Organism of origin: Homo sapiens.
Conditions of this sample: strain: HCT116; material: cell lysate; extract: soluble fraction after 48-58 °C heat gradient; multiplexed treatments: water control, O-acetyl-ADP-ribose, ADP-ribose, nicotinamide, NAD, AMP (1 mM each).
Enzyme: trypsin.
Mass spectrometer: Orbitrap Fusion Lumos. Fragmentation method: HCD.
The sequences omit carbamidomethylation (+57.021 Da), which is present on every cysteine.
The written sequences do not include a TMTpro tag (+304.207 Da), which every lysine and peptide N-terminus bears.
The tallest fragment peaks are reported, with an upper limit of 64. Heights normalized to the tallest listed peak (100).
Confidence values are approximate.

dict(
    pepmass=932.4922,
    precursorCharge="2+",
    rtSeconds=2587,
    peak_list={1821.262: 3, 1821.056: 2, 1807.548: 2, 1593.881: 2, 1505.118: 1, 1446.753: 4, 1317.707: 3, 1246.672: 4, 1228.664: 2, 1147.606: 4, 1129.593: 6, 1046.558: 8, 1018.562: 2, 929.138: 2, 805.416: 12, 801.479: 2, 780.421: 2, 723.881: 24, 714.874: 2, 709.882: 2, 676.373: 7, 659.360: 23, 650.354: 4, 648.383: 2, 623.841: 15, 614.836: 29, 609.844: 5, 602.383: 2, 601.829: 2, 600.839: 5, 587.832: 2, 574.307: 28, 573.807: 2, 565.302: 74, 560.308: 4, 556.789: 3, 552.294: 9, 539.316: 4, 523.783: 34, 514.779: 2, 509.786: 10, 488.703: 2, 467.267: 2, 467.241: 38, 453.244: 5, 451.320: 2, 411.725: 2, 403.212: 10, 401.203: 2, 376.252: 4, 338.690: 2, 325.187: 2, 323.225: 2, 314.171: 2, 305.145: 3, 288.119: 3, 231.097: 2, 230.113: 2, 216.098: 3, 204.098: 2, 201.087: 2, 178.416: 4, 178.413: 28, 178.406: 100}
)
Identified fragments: 204.10 is y2+, 305.15 is y3+, 376.25 is b1+, 539.32 is b2+, 676.37 is b3+, 805.42 is b4+, 1046.56 is b6+, 1147.61 is b7+, 574.31 is b7++, 1246.67 is b8+, 623.84 is b8++, 1317.71 is b9+, 659.36 is b9++, 1446.75 is b10+, 723.88 is b10++, 780.42 is b11++, 288.12 is y3-NH3+, 401.20 is y4-NH3+, 1129.59 is b7-H2O+, 565.30 is b7-H2O++, 1228.66 is b8-H2O+, 614.84 is b8-H2O++, 650.35 is b9-H2O++, 714.87 is b10-H2O++, 648.38 is a3+, 1018.56 is a6+, 201.09 is internal AE, 216.10 is internal TN, 314.17 is internal AEI
Peptide: AYHEQLTVAEITNA, probability 0.99
Elemental formula: C76[13C]7H131N19[15N]2O27
Explained intensity: 48%
Backbone bonds with an ion: 11 of 13
Protein: Tubulin alpha-1C chain (TUBA1C, Q9BQE3)
Species: Homo sapiens
Specificity: one end was not made by the enzyme